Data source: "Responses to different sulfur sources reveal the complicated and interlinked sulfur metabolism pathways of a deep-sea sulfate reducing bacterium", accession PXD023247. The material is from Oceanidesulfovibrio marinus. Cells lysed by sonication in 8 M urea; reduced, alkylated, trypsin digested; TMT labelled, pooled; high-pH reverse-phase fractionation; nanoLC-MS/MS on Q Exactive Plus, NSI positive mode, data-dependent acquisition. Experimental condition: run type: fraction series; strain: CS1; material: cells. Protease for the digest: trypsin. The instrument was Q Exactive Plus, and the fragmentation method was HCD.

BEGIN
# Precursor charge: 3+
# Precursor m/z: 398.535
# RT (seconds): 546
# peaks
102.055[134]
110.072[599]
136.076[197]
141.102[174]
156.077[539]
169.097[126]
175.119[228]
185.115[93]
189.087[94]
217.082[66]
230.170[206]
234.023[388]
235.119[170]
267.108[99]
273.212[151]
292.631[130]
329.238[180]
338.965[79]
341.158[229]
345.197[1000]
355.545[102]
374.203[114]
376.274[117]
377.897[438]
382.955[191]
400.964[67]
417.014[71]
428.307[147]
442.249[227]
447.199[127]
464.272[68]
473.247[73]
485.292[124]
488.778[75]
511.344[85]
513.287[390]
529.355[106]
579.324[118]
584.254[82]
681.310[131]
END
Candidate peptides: {"[TMT6plex]-DPAPHYQH": 0.99}
Modifications: a TMT 6/10/11-plex tag on the N-terminus | Molecular formula: C51[13C]4H77N14[15N]O15 | Intensity explained: 60% | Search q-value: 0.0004 | Precursor neutral mass: 1192.583 Da
Marked peaks:
mz,ion
110.072,immonium H
136.076,immonium Y
141.102,PA-CO internal
156.077,y1
169.097,PA internal
230.170,whole tag
235.119,PH internal
267.108,y2-NH3
292.631,y4 2+
341.158,y5 2+
345.197,b1
374.203,b5 2+
442.249,b2
447.199,y3
485.292,a3
513.287,b3
584.254,y4
681.310,y5